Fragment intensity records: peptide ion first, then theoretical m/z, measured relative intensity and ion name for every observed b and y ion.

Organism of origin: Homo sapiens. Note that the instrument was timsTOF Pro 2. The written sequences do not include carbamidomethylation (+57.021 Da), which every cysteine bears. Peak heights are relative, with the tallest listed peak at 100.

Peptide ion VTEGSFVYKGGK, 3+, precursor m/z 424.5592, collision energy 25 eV
ion at 389.251, 100 y4
ion at 471.756, 75 y9^2+
ion at 474.219, 47 b5
ion at 536.277, 58 y10^2+
ion at 552.314, 74 y5
ion at 586.801, 58 y11^2+
ion at 621.288, 59 b6
ion at 651.382, 68 y6
ion at 798.451, 28 y7
ion at 885.483, 60 y8
ion at 942.504, 63 y9

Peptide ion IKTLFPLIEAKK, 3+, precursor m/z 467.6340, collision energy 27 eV
ion at 242.186, 15 b2
ion at 275.208, 11 y2
ion at 294.689, 29 y5^2+
ion at 346.245, 15 y3
ion at 350.723, 29 b6^2+
ion at 351.231, 22 y6^2+
ion at 399.758, 40 y7^2+
ion at 407.265, 12 b7^2+
ion at 456.318, 23 b4
ion at 473.292, 23 y8^2+
ion at 475.287, 36 y4
ion at 580.358, 12 y10^2+
ion at 588.372, 76 y5
ion at 603.386, 42 b5
ion at 644.405, 43 y11^2+
ion at 700.439, 28 b6
ion at 701.456, 33 y6
ion at 798.508, 100 y7
ion at 813.523, 13 b7
ion at 926.607, 22 b8
ion at 945.577, 8 y8
ion at 1055.650, 15 b9
ion at 1058.661, 12 y9
ion at 1159.708, 9 y10

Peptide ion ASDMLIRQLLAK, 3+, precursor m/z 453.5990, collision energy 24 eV
ion at 218.150, 39 y2
ion at 274.103, 39 b3
ion at 331.234, 31 y3
ion at 364.742, 33 y6^2+
ion at 421.285, 26 y7^2+
ion at 477.827, 44 y8^2+
ion at 543.347, 42 y9^2+
ion at 571.324, 48 b10^2+
ion at 572.377, 4 y5
ion at 600.860, 46 y10^2+
ion at 644.376, 100 y11^2+
ion at 841.562, 43 y7
ion at 1141.640, 17 b10

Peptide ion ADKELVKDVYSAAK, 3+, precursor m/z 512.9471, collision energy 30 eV
ion at 289.187, 62 y3
ion at 315.166, 53 b3
ion at 376.219, 100 y4
ion at 441.240, 54 y8^2+
ion at 444.209, 41 b4
ion at 450.245, 73 b8^2+
ion at 499.779, 76 b9^2+
ion at 539.282, 81 y5
ion at 547.316, 59 y10^2+
ion at 557.293, 34 b5
ion at 581.311, 50 b10^2+
ion at 611.838, 48 y11^2+
ion at 624.827, 67 b11^2+
ion at 638.351, 29 y6
ion at 656.361, 29 b6
ion at 675.885, 46 y12^2+
ion at 733.398, 51 y13^2+
ion at 753.378, 48 y7
ion at 784.456, 26 b7
ion at 881.473, 44 y8
ion at 899.483, 43 b8
ion at 980.541, 29 y9
ion at 1093.625, 26 y10